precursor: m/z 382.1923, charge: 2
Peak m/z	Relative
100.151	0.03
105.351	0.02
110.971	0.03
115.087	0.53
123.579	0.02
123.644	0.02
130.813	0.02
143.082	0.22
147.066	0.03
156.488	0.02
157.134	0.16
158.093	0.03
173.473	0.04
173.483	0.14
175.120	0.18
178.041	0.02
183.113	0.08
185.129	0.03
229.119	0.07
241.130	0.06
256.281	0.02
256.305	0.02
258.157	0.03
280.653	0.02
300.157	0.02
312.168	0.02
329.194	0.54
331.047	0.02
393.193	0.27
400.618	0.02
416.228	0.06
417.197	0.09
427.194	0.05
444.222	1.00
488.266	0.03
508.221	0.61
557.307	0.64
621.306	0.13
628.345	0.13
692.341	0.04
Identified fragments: 115.087 a2 | 143.082 b2 | 158.093 y1-NH3 | 175.120 y1 | 258.157 y2-CH4SO | 300.157 int AID | 329.194 y3-CH4SO | 393.193 y3 | 444.222 y4-CH4SO | 508.221 y4 | 557.307 y5-CH4SO | 621.306 y5 | 628.345 y6-CH4SO | 692.341 y6
Putative peptide: AAIDAM(+15.99)R, fairly confident, 95%
PTMs: oxidation on M6; Molecular formula: C30H54N10O11S; Mass error: +0.8 ppm; Measured neutral mass: 762.370 Da; Residues whose order the peaks leave open: A5-M6

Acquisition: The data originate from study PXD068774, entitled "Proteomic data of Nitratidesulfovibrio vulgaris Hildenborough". The sample was obtained from Nitratidesulfovibrio vulgaris str. Hildenborough. Experimental condition: strain: Hildenborough DSM 644; material: whole cell pellet; treatment: no sulfamethoxazole; dose: 0 µM; medium: hydrogen, acetate, sulfate; time: day 31, late stationary phase; extract: tryptic digest of crude extract. Protein cleavage by trypsin. Instrument: Orbitrap Fusion, HCD.